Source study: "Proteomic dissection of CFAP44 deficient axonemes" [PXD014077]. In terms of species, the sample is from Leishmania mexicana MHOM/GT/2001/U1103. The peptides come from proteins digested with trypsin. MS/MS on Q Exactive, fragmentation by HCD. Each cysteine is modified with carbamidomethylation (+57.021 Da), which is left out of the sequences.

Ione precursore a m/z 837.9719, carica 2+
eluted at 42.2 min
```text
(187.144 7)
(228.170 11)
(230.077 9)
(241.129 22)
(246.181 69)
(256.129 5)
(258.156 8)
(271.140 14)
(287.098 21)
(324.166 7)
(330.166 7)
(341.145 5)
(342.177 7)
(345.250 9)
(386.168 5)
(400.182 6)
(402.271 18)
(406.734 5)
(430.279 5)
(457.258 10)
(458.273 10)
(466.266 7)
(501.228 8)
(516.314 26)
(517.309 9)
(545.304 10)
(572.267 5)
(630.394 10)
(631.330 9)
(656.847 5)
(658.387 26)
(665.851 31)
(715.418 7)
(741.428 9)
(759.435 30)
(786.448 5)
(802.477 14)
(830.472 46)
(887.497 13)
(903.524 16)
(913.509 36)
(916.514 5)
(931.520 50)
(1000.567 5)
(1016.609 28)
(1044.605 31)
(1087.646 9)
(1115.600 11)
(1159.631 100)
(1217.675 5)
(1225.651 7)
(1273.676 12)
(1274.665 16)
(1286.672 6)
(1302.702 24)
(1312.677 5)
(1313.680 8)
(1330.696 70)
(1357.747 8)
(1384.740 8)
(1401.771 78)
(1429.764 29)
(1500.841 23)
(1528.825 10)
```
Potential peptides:
  TRTVSLTATIDNGVVK (0.99)
Error: -1.2 ppm; Bond coverage: 13 of 15; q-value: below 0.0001; Protein match: Paraflagellar rod protein 2C (LMXM_16_1430, E9AQV6); Taxon: Leishmania mexicana; Precursor neutral mass: 1673.929 Da; Order not fixed by the main ion series: T1-R2, T3-V4
Labelled peaks:
228.170: y(2)-H2O
230.077: int(DN)
241.129: b(2)-NH3
246.181: y(2)
258.156: b(2)
271.140: int(NGV)
287.098: int(DNG)
330.166: int(TID)
342.177: b(3)-NH3
345.250: y(3)
386.168: int(DNGV)
400.182: int(IDNG)
402.271: y(4)
406.734: b(8)-H2O^2
430.279: a(4)
457.258: b(9)-H2O^2
458.273: b(4)
466.266: b(9)^2
516.314: y(5)
517.309: a(5)
545.304: b(5)
630.394: a(6)
656.847: b(13)-H2O^2
658.387: b(6)
665.851: b(13)^2
741.428: b(7)-H2O
759.435: b(7)
802.477: a(8)
830.472: b(8)
903.524: a(9)
913.509: b(9)-H2O
916.514: y(9)
931.520: b(9)
1016.609: a(10)
1044.605: b(10)
1159.631: b(11)
1217.675: y(12)
1273.676: b(12)
1302.702: a(13)
1312.677: b(13)-H2O
1313.680: b(13)-NH3
1330.696: b(13)
1401.771: a(14)
1429.764: b(14)
1500.841: a(15)
1528.825: b(15)